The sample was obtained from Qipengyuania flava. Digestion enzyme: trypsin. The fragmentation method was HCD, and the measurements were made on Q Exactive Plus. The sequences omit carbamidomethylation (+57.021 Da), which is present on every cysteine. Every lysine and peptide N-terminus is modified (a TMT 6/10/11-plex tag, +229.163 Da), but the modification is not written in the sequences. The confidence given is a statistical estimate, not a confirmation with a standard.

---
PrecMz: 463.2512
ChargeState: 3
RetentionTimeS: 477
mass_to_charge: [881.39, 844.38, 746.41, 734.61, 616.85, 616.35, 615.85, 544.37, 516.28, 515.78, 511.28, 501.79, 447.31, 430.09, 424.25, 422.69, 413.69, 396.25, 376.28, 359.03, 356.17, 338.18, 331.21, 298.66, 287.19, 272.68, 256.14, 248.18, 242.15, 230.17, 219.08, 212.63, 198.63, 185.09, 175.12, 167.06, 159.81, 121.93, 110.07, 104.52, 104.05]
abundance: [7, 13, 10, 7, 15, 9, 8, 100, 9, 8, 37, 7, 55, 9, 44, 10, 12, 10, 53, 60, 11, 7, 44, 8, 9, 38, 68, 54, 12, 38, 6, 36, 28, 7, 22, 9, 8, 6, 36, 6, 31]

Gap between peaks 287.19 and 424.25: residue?
Observed difference: 137.06. Matching residue: histidine (H). Residue mass: 137.06.

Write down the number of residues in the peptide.
The peptide is 9 residues long.

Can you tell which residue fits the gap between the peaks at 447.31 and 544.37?
For a gap of 97.06, the match is proline (P), with residue mass 97.05.

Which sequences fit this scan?
* GHSMSDPAK	confident

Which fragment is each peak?
104.05 (immonium M), 110.07 (immonium H), 212.63 (b2++), 219.08 (internal SM), 230.17 (cleaved tag), 256.14 (b3++), 272.68 (y3++), 287.19 (b1), 356.17 (b5-H2O++), 376.28 (y1), 396.25 (a2), 413.69 (b6-H2O++), 422.69 (b6++), 424.25 (b2), 447.31 (y2), 511.28 (b3), 544.37 (y3), 844.38 (b6)

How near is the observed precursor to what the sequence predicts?
Theoretical m/z 463.2517; mass error -1.0 ppm.

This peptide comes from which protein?
Pyruvate dehydrogenase E1 component subunit alpha (pdhA, A0A222EUL2), residues 278 to 286.

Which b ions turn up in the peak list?
b1, b2, b3 and b6.

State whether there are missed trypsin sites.
There are none.